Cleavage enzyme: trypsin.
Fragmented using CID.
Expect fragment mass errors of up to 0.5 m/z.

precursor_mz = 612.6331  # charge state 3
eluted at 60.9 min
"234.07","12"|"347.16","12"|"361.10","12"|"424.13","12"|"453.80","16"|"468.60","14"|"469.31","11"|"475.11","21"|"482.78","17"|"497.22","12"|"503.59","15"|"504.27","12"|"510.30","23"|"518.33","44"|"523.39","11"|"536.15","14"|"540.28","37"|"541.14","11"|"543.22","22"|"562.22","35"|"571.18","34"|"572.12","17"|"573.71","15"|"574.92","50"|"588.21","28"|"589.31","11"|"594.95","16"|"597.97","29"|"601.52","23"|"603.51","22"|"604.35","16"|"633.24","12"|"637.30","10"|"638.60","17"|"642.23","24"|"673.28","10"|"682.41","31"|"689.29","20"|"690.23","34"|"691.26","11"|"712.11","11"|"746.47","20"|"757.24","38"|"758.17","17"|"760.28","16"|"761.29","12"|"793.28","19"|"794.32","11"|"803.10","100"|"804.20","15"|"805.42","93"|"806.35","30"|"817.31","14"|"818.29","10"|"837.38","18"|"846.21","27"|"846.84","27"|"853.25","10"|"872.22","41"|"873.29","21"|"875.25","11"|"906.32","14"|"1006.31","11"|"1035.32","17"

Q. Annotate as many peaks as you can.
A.
y3: 424.13
y4: 571.18
y5: 642.23
y6: 757.24
y7: 872.22
y8(2+): 510.30
y13(2+): 805.42
y14(3+): 574.92
b6: 760.28
b7: 817.31
b8(2+): 482.78
b9(2+): 540.28
b10(2+): 597.97
b11(2+): 633.24
y4 13C: 572.12
y6 13C: 758.17
y7 13C: 873.29

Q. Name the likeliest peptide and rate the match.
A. LLKEEFGFDDAFNYK, very strong, 99%

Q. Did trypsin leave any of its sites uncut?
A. No cut occurred after K3, so the count is 1.